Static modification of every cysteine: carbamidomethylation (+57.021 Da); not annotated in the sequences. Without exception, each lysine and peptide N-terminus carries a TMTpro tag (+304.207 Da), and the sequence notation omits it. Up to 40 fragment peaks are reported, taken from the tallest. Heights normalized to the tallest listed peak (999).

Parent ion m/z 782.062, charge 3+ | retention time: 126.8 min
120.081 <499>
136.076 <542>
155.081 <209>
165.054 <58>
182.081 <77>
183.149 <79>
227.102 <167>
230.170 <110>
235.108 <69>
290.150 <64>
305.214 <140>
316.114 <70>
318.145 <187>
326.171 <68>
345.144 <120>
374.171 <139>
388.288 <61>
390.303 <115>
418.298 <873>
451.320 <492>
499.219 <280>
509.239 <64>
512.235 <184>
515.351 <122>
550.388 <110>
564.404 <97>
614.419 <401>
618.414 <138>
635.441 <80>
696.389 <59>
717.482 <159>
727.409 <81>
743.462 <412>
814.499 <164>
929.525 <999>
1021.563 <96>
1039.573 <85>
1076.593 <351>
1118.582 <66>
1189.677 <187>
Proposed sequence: IPVEADFLYAYSTAPGYY (secure)
PTMs: only the fixed ones | Molecular formula: C107[13C]7H159N19[15N]2O32 | Calculated monoisotopic mass: 2343.1636 Da | Protein match: Caspase-3 (Casp3, P70677) | Precursor neutral mass: 2343.164 Da | Order not shown by the fragments: Y9-A14, P15-G16
What each peak is: 120.081 (immonium F); 136.076 (immonium Y); 155.081 (internal PG); 182.081 (y1); 235.108 (internal YA); 305.214 (intact tag); 316.114 (internal EAD); 318.145 (internal PGY); 326.171 (internal PVE); 345.144 (y2); 390.303 (a1); 418.298 (b1); 499.219 (y4); 512.235 (internal PVEAD); 515.351 (b2); 614.419 (b3); 743.462 (b4); 814.499 (b5); 929.525 (b6); 1076.593 (b7); 1189.677 (b8)

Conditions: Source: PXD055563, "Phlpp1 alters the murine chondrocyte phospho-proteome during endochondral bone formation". Sample source (organism): Mus musculus. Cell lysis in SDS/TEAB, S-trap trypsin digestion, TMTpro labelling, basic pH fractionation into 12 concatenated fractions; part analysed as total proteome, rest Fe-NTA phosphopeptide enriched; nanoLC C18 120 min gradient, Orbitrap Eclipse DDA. Recorded for this sample: material: chondrocytes; extract: total protein (unenriched); fraction: 07. The proteins were cleaved with trypsin.